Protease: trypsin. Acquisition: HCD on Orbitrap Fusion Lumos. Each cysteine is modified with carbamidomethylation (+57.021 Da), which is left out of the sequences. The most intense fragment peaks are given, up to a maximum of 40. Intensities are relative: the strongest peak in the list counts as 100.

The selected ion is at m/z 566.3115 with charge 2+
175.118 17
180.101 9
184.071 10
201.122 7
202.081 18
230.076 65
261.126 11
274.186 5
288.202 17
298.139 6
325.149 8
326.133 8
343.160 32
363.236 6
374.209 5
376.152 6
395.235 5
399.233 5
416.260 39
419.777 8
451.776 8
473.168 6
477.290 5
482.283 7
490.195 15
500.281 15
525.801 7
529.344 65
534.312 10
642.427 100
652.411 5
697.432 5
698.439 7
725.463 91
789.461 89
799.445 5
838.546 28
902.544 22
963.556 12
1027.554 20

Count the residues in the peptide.
9 amino acid residues.

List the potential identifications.
- NDIM[Oxidation]LLQLR (confidence 99%)

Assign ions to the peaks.
175.12: y1; 288.20: y2; 416.26: y3; 529.34: y4; 642.43: y5; 789.46: y6; 395.24: y6++; 902.54: y7; 451.78: y7++; 230.08: b2; 343.16: b3; 490.20: b4; 399.23: y3-NH3; 725.46: y6-CH4SO; 363.24: y6-CH4SO++; 838.55: y7-CH4SO; 419.78: y7-CH4SO++; 500.28: y8-H2O++; 325.15: b3-H2O; 326.13: b3-NH3; 473.17: b4-NH3; 202.08: a2; 534.31: parent-CH4SO++; 261.13: internal-IM[Oxidation]; 374.21: internal-IM[Oxidation]L; 376.15: internal-DIM[Oxidation]

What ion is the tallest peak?
The peak at m/z 642.427 is y5: the last 5 residues (LLQLR), charge 1+.

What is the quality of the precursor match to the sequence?
With a calculated m/z of 566.3132, the error comes to -2.9 ppm.

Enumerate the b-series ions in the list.
b2, b3 and b4.

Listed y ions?
y1, y2, y3, y4, y5, y6 and y7.